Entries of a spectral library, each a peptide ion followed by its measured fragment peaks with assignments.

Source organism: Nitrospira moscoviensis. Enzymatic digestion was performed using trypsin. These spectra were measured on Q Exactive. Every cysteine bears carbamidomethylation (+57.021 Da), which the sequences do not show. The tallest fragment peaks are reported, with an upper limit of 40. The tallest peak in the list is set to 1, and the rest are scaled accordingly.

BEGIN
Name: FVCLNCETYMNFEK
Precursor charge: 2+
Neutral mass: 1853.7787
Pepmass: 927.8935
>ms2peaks
  129.101 / 0.324 y(1)-H2O
  133.042 / 0.749 imm. C(cam)
  149.026 / 0.170
  209.060 / 0.159
  219.148 / 1.000 a(2)
  246.090 / 0.173 internal MN
  246.125 / 0.771 internal CL-CO
  247.108 / 0.182
  247.142 / 0.227 b(2)
  274.121 / 0.312 internal CL
  301.019 / 0.246
  316.163 / 0.379
  407.173 / 0.536 b(3)
  423.220 / 0.372 y(3)
  451.352 / 0.220
  537.267 / 0.490 y(4)
  668.302 / 0.271 y(5)
  932.419 / 0.371 y(7)
  1061.457 / 0.200 y(8)
  1221.469 / 0.275 y(9)
  1468.821 / 0.224
  1476.667 / 0.207
END
Est. probability: 0.99